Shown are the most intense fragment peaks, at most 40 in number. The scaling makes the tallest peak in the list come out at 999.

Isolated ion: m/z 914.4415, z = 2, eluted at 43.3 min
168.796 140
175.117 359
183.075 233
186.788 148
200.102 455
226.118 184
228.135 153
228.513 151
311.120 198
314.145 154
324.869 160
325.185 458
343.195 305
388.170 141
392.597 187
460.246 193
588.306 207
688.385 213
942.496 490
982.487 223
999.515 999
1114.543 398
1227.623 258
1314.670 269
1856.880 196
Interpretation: AQANESLDGPSAVQVADR - confident, 99%
Monoisotopic mass: 1826.8759 Da
Intensity explained: 62%
Cleavages seen: 9 of 17
From protein: Putative RNA polymerase sigma factor, sigma-24-like protein (NITMOv2_2457, A0A0K2GD37)
Precursor neutral mass: 1826.868 Da
Order not shown by the fragments: A1-Q2, A3-E5, P10-V13, V15-D17
Ions assigned:
168.796 140 n/a
175.117 359 y1
183.075 233 b2-NH3
186.788 148 n/a
200.102 455 b2
226.118 184 n/a
228.135 153 n/a
228.513 151 n/a
311.120 198 n/a
314.145 154 internal QAN
324.869 160 n/a
325.185 458 n/a
343.195 305 n/a
388.170 141 n/a
392.597 187 n/a
460.246 193 y4
588.306 207 y5
688.385 213 n/a
942.496 490 y9
982.487 223 y10-NH3
999.515 999 y10
1114.543 398 y11
1227.623 258 y12
1314.670 269 y13
1856.880 196 n/a

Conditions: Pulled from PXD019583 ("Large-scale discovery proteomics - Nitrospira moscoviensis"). Sample organism: Nitrospira moscoviensis. Sample details: run type: fraction series; strain: M-1; genome: NZ_CP011801.1; material: cells; medium: NOB mineral salts medium with nitrite; setting: membrane bioreactor, steady state; extract: soluble protein fraction, high pH reversed-phase fractionated; fraction: high pH fraction 2. Digestion was done with trypsin. The mass spectrometer was Q Exactive.